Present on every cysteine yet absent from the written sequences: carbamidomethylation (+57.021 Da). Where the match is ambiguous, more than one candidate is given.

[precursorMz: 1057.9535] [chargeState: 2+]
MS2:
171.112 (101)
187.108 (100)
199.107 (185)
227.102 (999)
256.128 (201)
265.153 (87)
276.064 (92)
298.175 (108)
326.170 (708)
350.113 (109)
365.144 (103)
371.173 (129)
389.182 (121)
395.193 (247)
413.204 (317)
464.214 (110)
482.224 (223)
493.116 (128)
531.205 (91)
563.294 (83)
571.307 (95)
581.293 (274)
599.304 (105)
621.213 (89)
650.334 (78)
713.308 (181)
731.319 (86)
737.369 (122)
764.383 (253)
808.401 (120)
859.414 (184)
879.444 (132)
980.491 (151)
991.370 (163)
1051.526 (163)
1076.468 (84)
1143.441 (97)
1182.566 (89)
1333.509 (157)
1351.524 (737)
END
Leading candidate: DCGCKPCICTVPEVSSVF - 0.90
PTMs: only the fixed ones
Backbone bonds with an ion: 6 of 17
Neutral mass: 2113.892 Da
Cleavage: one end was not made by the enzyme
Assignments:
mz,ion
265.153,y2
276.064,b2
298.175,internal-TVP
326.170,internal-VPE
371.173,internal-PCI
413.204,internal-PEVS
493.116,b4
531.205,internal-PCIC
599.304,internal-PEVSSV
621.213,b5
731.319,internal-PCICTV
764.383,y7
991.370,b8
1333.509,b11-H2O
1351.524,b11

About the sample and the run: Material from Mus musculus was analysed. Conditions of this sample: strain: C57BL/6J; material: testis; time: 8 weeks of age; extract: calmodulin immunoprecipitation eluate. Protease: trypsin. The instrument used was Q Exactive HF. Peaks come from MaxQuant's processed lists, in which most multiply charged fragments are given as 1+.